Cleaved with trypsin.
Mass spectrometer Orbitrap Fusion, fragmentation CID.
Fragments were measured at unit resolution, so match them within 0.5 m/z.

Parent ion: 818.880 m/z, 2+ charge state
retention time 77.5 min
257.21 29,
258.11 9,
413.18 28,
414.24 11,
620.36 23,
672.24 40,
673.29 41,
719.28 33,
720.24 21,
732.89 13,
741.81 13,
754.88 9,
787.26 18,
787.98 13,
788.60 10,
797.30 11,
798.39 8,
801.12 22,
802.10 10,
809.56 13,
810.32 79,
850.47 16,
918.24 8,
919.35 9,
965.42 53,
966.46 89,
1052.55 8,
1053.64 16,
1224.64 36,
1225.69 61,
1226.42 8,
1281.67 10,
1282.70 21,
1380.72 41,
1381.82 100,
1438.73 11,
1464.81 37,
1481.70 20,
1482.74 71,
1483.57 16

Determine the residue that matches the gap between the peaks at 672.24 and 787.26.
For a gap of 115.02, the match is aspartate (D), with residue mass 115.03.

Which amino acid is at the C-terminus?
Histidine (H).

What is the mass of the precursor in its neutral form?
1635.745 Da, which is the difference m/z − 1.00728 multiplied by 2.

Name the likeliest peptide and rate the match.
[+229.1629]-TTGMVMDSGDGVTH
Reliability: confident, 99%

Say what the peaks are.
y2 257.21
y4 413.18
y7 672.24
y8 787.26
y9 918.24
b4 620.36
b5 719.28
b6 850.47
b7 965.42
b8 1052.55
b10 1224.64
b11 1281.67
b12 1380.72
b13 1481.70
precursor-H2O++ 810.32

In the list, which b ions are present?
b4, b5, b6, b7, b8, b10, b11, b12 and b13.